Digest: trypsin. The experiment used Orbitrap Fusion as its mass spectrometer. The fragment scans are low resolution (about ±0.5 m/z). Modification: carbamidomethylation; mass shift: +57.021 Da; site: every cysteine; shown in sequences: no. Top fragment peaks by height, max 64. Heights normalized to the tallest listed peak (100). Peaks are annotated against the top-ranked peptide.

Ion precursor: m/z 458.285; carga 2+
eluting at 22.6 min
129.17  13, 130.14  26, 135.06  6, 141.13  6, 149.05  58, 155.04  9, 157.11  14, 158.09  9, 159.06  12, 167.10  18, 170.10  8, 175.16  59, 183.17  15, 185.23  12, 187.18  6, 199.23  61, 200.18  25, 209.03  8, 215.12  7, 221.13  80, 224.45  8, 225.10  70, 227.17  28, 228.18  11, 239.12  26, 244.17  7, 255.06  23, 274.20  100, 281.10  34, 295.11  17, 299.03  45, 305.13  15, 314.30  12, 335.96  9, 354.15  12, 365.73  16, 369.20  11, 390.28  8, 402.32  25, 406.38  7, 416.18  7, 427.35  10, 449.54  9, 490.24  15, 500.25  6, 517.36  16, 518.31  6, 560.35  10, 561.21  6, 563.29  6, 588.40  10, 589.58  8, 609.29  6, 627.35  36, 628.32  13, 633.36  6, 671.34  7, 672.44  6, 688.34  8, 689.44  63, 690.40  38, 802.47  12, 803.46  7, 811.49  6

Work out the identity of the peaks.
* 689.44 = y6
* 199.23 = a2
* 175.16 = y1
* 227.17 = b2
* 402.32 = y3
* 517.36 = y4
* 157.11 = y1-18
* 802.47 = y7
* 588.40 = y5
* 449.54 = parent-18^2+
* 803.46 = y7 iso1
* 671.34 = y6-18
* 518.31 = y4 iso1
* 500.25 = y4-17

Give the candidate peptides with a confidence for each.
IITADVKR (98%)

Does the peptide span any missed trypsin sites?
missed=1; after K7.